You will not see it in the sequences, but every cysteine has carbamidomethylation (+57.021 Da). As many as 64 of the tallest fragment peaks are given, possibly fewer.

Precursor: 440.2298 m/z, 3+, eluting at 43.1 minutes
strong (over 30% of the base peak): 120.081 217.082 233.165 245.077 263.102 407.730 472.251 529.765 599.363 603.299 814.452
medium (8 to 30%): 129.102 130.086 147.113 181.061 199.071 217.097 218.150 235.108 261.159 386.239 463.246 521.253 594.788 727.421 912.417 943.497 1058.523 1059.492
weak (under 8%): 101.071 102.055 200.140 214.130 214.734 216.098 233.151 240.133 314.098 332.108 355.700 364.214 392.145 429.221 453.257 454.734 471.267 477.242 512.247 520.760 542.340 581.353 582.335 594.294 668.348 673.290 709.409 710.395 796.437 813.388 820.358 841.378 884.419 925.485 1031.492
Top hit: IFN[Deamidated]ESQGRPAAK
Reliability: 0.99
Not ruled out: none
Precursor error: -0.1 ppm | Explained intensity: 90% | Bond coverage: 10 of 11 | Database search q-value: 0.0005 | Neutral mass: 1317.668 Da
Peak identities: 120.08 (imm F), 529.77 (y10(2+)), 603.30 (y11(2+)), 233.17 (a2), 599.36 (y6), 814.45 (y8), 472.25 (y9(2+)), 263.10 (int FN[Deamidated]), 245.08 (int N[Deamidated]E), 217.08 (int ES), 407.73 (y8(2+)), 727.42 (y7), 147.11 (y1), 463.25 (y9-H2O(2+)), 129.10 (y1-H2O), 386.24 (y4), 130.09 (y1-NH3), 235.11 (int FN[Deamidated]-CO), 943.50 (y9), 218.15 (y2), 199.07 (int ES-H2O), 261.16 (b2), 1058.52 (y10), 594.79 (y11-NH3(2+)), 521.25 (y10-NH3(2+)), 392.15 (int FN[Deamidated]E), 594.29 (y11-H2O(2+)), 710.40 (y7-NH3), 582.34 (y6-NH3), 332.11 (int N[Deamidated]ES), 542.34 (y5), 314.10 (int N[Deamidated]ES-H2O), 102.06 (imm E), 520.76 (y10-H2O(2+)), 101.07 (imm Q), 240.13 (int PAA), 925.49 (y9-H2O), 355.70 (y7-NH3(2+)), 364.21 (y7(2+)), 214.13 (int GR), 429.22 (int SQGR), 796.44 (y8-H2O), 200.14 (y2-H2O), 216.10 (int SQ)

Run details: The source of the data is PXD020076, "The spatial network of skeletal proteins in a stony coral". Sample origin: Stylophora pistillata. The study maps spatial protein–protein interactions among the organic matrix proteins embedded in the skeleton of the stony coral Stylophora pistillata. Cleaned, powdered skeleton was chemically cross-linked with BS3, then decalcified in EDTA, giving EDTA-soluble and EDTA-insoluble protein fractions. Cross-linked peptides were identified by tandem mass spectrometry to build interaction networks. The proteins had been digested by trypsin. Instrument: Q Exactive HF.